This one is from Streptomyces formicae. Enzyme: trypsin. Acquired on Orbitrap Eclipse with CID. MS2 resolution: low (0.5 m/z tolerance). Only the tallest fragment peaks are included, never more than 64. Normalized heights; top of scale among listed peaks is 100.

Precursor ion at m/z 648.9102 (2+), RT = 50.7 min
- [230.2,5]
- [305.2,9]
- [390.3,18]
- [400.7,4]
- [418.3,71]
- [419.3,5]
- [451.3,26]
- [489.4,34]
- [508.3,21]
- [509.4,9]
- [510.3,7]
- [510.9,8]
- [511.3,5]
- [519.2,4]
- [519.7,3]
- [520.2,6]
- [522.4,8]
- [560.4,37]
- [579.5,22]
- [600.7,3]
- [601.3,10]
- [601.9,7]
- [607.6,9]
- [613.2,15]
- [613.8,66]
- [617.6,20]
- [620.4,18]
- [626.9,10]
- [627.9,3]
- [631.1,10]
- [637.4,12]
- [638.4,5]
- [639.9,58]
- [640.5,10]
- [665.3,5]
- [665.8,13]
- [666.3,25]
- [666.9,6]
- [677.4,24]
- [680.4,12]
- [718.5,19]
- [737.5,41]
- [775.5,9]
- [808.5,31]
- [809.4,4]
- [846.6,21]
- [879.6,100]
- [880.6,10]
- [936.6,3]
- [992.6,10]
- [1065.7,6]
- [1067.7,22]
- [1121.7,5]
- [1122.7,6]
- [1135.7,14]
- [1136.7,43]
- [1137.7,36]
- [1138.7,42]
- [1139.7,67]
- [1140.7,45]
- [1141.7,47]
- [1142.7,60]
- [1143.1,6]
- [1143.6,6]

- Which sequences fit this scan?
  [+304.2071]-IAAGTGAK[+304.2071]
Confidence: near certain

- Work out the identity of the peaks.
  879.6 → y7
418.3 → b1
639.9 → precursor-18^2
737.5 → y5
560.4 → b3
489.4 → b2
808.5 → y6
451.3 → y1
579.5 → y3
846.6 → b7
718.5 → b5
390.3 → a1
680.4 → y4
880.6 → y7 iso1
775.5 → b6
522.4 → y2
419.3 → b1 iso1
809.4 → y6 iso1

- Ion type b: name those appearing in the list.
  b1, b2, b3, b5, b6 and b7.